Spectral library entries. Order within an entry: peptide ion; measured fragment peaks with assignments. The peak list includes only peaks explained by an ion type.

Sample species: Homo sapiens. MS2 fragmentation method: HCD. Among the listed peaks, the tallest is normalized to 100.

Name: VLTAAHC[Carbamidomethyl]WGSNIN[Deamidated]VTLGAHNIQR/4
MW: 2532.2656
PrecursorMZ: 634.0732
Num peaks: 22
175.1198 18 y1
185.1647 82 a2
201.1231 17 internal VT
213.1595 29 b2
229.1180 14 internal IN[Deamidated]
280.1396 20 internal AAH
334.1843 13 y5(2+)
398.2132 17 y7(2+)
454.7574 16 y8(2+)
505.2800 22 y9(2+)
530.3040 19 y4
554.8143 15 y10(2+)
612.3320 21 y11(2+)
667.3625 29 y5
738.3999 18 y6
774.3761 22 y21(3+)
795.4200 100 y7
908.5067 40 y8
1009.5535 44 y9
1039.5122 13 y18(2+)
1108.6193 14 y10
1223.6566 18 y11
Estimated confidence: 0.95

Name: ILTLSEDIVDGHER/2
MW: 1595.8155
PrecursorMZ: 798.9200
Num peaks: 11
175.1203 18 y1
199.1816 27 a2
227.1767 48 b2
328.2224 24 b3
498.2442 78 y4
685.8354 22 y12(2+)
712.3418 27 y6
940.4564 25 y8
1156.5398 100 y10
1269.6241 25 y11
1370.6503 26 y12
Estimated confidence: 0.99

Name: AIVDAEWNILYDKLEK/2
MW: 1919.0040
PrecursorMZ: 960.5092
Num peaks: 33
129.1023 44 y1-H2O
130.0863 16 y1-NH3
136.0757 28 immonium Y
147.1127 29 y1
157.1335 88 a2
159.0912 17 immonium W
185.1284 100 b2
258.1446 18 y2-H2O
276.1543 18 y2
284.1968 18 b3
286.1393 23 internal VDA
316.1117 16 internal DAE
389.2388 25 y3
399.2236 27 b4
470.2599 22 b5
517.3343 44 y4
599.3016 29 b6
632.3609 35 y5
761.3979 18 y12(2+)
785.3804 15 b7
795.4227 53 y6
818.9129 15 y13(2+)
819.4110 18 y13(2+) iso1
868.4464 28 y14(2+)
868.9460 33 y14(2+) iso1
908.5079 70 y7
1012.5077 20 b9
1021.5933 31 y8
1135.6353 57 y9
1321.7151 67 y10
1450.7574 30 y11
1521.7958 17 y12
1636.8219 28 y13
Estimated confidence: 0.99

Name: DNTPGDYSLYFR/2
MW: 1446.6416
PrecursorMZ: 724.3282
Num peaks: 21
120.0806 7 immonium F
136.0755 9 immonium Y
155.0814 6 internal PG
175.1191 24 y1
202.0820 11 a2
212.0667 14 b2-H2O
213.0504 10 b2-NH3
230.0770 60 b2
270.1081 19 internal PGD
305.1609 7 y2-NH3
322.1874 10 y2
331.1244 10 b3
433.1704 7 internal PGDY
485.2505 18 y3
559.2682 13 y9(2+)
598.3350 11 y4
685.3663 30 y5
848.4294 47 y6
963.4568 21 y7
1020.4780 51 y8
1117.5300 100 y9
Estimated confidence: 0.99

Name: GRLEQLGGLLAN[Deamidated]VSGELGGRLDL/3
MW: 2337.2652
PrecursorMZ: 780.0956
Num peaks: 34
187.1073 9 internal VS
228.1333 7 internal LGG
229.1174 6 y2-H2O
247.1281 9 y2
274.1021 8 internal SGE
300.1547 17 internal LAN[Deamidated]
406.2244 6 b8(2+)
456.2541 8 b4
462.7665 17 b9(2+)
519.3099 14 b10(2+)
573.3349 16 y5
584.3138 9 b5
612.3397 15 b12(2+)
630.3555 81 y6
697.3955 15 b6
743.4398 41 y7
754.4170 8 b7
811.4399 34 b8
872.4803 14 y8
896.5317 11 a9
924.5245 72 b9
929.5027 62 y9
990.0344 18 b20(2+)
998.5225 8 y10-H2O
1009.6104 6 a10
1016.5345 100 y10
1037.6074 23 b10
1104.0942 9 b22(2+)
1108.6458 15 b11
1115.5973 15 y11
1223.6720 53 b12
1230.6289 25 y12
1301.6696 19 y13
1322.7330 11 b13
Estimated confidence: 0.99